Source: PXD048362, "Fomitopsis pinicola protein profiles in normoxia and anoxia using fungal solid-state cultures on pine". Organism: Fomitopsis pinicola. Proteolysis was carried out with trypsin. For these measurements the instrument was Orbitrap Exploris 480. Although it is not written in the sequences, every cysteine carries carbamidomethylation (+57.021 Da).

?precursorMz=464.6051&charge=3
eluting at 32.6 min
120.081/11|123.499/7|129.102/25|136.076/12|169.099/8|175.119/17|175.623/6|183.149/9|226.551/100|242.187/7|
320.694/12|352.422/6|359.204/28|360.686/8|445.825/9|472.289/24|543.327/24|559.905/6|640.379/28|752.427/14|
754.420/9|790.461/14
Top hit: IKGEPLNPALPSR 99%
PTMs: none | Molecular formula: C62H106N18O18 | Theoretical neutral mass: 1390.7932 Da | Precursor mass error: +0.2 ppm | Share of listed intensity explained: 44% | Bonds covered: 7 of 12 | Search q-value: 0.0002 | Source protein: Mannosyl-oligosaccharide glucosidase (FOMPIDRAFT_148297, S8EP12) | Residues: 121-133 | Residues the ladder does not order: I1-K2, G3-L6, P11-S12
Annotated peaks:
169.099	int(PA)
175.119	y1
242.187	b2
320.694	y6²⁺
359.204	y3
472.289	y4
543.327	y5
640.379	y6
752.427	b7
754.420	y7